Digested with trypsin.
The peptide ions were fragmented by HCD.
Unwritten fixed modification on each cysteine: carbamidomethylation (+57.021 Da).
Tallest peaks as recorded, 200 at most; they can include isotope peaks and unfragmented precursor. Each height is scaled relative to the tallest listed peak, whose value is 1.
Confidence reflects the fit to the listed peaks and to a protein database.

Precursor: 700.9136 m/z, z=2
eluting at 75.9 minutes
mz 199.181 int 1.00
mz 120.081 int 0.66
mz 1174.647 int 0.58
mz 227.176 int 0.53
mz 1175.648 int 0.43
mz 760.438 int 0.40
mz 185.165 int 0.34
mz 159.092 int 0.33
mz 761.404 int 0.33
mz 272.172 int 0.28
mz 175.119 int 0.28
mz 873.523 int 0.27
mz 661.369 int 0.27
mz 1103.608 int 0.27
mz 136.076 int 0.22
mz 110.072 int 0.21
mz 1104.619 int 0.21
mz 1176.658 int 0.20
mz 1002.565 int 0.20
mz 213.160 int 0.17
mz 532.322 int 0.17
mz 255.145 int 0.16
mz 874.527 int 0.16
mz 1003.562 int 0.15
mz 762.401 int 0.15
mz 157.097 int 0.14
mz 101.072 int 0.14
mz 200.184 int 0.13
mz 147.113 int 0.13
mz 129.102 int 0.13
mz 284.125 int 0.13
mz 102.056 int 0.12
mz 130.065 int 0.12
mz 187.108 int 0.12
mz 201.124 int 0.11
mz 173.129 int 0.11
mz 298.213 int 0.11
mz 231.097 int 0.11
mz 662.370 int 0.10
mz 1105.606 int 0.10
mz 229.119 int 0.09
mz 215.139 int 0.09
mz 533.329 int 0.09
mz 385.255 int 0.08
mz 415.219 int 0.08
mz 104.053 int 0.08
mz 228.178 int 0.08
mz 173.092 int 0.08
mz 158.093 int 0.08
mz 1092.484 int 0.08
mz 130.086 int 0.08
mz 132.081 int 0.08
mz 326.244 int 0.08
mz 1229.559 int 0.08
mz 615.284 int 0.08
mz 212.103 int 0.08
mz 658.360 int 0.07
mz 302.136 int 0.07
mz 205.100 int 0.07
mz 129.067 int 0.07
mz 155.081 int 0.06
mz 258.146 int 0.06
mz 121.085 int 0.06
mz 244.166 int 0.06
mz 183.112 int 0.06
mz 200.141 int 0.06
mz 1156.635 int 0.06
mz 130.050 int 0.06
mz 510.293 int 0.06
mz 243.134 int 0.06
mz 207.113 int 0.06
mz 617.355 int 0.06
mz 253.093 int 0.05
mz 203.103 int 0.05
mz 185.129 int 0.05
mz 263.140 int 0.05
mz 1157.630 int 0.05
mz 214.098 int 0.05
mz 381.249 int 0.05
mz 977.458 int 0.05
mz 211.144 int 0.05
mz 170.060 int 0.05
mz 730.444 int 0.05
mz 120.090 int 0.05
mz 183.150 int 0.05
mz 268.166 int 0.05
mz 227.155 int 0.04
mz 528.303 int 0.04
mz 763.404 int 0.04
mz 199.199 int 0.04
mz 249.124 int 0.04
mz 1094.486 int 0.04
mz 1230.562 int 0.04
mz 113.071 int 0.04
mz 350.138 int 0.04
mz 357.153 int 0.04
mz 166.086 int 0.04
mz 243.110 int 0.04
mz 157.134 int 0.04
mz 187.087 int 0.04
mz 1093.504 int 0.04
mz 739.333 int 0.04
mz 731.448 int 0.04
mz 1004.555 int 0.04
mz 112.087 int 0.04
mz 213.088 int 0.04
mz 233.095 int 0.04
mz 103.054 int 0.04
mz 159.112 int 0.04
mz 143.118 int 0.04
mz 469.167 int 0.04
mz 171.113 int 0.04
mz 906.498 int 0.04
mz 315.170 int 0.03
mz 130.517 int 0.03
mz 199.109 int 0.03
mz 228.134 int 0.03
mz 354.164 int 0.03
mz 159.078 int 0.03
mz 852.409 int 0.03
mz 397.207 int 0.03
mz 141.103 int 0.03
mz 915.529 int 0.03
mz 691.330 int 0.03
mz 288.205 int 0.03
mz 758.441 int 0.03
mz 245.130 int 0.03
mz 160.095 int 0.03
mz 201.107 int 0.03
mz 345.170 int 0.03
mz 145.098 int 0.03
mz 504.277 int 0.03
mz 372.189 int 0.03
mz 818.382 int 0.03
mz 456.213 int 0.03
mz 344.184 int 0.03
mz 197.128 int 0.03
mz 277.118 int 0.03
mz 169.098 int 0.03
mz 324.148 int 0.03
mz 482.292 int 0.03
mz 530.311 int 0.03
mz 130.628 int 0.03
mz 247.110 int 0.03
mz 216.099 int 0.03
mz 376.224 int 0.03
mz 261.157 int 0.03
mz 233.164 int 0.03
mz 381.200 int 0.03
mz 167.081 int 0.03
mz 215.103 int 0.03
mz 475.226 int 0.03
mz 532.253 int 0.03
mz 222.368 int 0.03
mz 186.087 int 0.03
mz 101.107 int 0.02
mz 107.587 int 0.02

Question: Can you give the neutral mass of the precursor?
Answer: 1399.813 Da, calculated as (m/z − 1.00728) × 2.

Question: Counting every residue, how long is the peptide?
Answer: 12 residues.

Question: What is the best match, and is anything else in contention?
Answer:
1. LIATEIVEFLPR (near certain, 99%)

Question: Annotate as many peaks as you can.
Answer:
immonium E 102.056
immonium R-NH3 112.087
immonium F 120.081
immonium F+i 121.085
internal AT-CO 145.098
internal AT-H2O 155.081
internal IA-CO 157.134
y1-NH3 158.093
internal AT 173.092
y1 175.119
internal LP-CO 183.150
internal IA 185.129
internal IV-CO 185.165
a2 199.181
a2+i 200.184
internal VE-CO 201.124
internal TE-CO 203.103
internal LP 211.144
internal TE-H2O 213.088
internal IV 213.160
internal EI-CO 215.139
b2 227.176
b2+i 228.178
internal VE 229.119
internal TE 231.097
internal EI 243.134
internal EF-CO 249.124
y2-NH3 255.145
y2 272.172
internal EF 277.118
internal ATE-H2O 284.125
b3 298.213
internal ATE 302.136
internal TEI 344.184
b4-H2O 381.249
y3 385.255
internal IATE 415.219
b5-H2O 510.293
b5 528.303
y4 532.322
y4+i 533.329
y5 661.369
y5+i 662.370
y6 760.438
y7 873.523
y7+i 874.527
y8 1002.565
y8+i 1003.562
y9 1103.608
y9+i 1104.619
y10-H2O 1156.635
y10-H2O+i 1157.630
y10 1174.647
y10+i 1175.648
y10+2i 1176.658

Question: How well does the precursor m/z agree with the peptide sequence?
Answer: Taking 700.9110 as the calculated m/z, the error equals +3.7 ppm.

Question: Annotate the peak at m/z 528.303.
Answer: m/z 528.303 is assigned as b5, that is, the first 5 residues (LIATE), charge 1+.

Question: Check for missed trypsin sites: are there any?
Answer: None were missed.

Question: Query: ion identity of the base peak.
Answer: m/z 199.181 is identified as a2, representing the first 2 residues (LI), charge 1+, minus CO.